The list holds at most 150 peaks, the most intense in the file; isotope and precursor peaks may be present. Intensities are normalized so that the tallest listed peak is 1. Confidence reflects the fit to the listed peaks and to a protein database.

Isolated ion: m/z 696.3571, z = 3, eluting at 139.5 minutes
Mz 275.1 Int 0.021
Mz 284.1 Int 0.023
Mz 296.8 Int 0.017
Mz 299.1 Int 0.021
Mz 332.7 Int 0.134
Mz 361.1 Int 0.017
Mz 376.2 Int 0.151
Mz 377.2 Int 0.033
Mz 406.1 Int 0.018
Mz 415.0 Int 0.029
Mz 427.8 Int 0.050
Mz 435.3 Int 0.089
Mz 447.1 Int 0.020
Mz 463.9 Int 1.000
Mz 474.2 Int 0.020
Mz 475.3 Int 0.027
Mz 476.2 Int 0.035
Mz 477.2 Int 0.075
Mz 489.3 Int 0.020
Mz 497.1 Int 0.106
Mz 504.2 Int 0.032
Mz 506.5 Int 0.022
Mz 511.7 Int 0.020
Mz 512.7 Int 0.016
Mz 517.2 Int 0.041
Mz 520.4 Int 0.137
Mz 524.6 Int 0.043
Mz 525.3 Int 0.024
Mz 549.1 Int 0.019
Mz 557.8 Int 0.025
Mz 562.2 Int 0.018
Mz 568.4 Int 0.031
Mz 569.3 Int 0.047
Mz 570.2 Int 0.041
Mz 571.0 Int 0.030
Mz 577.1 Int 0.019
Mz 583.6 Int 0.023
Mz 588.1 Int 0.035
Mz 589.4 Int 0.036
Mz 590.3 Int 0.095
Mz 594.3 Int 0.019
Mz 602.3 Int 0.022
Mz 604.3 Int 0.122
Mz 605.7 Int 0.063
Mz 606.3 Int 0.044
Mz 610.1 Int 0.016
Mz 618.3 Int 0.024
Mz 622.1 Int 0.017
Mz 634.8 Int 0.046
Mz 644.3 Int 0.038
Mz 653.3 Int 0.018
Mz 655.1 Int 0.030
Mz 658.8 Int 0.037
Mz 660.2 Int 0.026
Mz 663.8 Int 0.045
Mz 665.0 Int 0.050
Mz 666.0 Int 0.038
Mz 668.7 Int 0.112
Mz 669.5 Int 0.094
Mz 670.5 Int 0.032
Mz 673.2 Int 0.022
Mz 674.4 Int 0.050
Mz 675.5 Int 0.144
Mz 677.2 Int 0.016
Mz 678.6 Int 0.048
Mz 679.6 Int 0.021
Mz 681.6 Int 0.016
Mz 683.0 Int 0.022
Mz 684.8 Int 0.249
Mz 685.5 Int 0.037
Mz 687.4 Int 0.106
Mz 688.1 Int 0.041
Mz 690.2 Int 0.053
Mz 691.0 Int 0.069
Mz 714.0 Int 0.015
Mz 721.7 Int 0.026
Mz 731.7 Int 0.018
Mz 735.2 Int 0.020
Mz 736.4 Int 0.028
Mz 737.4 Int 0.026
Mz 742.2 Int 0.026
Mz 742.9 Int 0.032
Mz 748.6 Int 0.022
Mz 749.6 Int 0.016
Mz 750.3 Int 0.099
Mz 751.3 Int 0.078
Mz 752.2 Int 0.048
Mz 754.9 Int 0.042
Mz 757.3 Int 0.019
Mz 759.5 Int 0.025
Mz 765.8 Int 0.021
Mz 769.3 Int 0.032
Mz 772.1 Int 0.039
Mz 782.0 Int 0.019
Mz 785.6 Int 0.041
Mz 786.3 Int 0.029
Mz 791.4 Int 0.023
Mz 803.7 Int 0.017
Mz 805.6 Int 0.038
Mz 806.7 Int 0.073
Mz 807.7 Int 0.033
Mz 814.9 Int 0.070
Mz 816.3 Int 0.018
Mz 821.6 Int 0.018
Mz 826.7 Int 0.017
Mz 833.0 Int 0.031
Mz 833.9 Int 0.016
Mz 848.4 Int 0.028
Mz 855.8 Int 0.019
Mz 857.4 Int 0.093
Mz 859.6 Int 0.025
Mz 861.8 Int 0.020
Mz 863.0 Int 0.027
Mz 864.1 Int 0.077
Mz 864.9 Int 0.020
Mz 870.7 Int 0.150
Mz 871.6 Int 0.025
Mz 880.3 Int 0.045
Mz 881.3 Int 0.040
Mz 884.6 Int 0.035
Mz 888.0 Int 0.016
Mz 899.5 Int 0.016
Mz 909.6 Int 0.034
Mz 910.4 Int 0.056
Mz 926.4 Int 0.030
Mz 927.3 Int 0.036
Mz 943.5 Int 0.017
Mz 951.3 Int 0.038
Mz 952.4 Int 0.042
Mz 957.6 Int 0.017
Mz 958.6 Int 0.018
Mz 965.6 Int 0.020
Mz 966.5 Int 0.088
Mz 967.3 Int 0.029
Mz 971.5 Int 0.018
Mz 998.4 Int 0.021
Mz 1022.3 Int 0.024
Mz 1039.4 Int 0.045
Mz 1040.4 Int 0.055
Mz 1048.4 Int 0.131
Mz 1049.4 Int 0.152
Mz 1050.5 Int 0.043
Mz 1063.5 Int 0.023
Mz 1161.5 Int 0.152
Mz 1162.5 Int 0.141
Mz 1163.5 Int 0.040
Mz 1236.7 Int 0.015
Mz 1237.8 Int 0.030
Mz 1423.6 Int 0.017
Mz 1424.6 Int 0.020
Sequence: (tmt)-YRDFDIPAEFSGVWR (confidence 99%)
Chemical formula: C95[13C]4H140N23[15N]O26
Monoisotopic mass: 2086.0475 Da
Share of listed intensity explained: 29%
Bonds covered: 5 of 14
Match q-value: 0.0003
Protein: Chloride intracellular channel protein 2 (CLIC2, O15247)
Residues: 200-214
Precursor neutral mass: 2086.049 Da
Order not fixed by the main ion series: Y1-D3, F4-D5, P7-E9, F10-S11, G12-R15
Assigned peaks: [(332.7, "b3++"), (376.2, "y6++"), (463.9, "b5++"), (517.2, "y4"), (520.4, "b6++"), (604.3, "y5 or b8++"), (668.7, "b9++"), (926.4, "b5"), (1039.4, "b6"), (1048.4, "y9"), (1161.5, "y10"), (1162.5, "y10 isotope")]

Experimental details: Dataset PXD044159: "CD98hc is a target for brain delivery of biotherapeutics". Sample organism: Homo sapiens. Peptides were generated by digestion with trypsin. Instrument and fragmentation method: Orbitrap Fusion, CID. Low-resolution MS/MS; allow 0.5 m/z on fragment masses.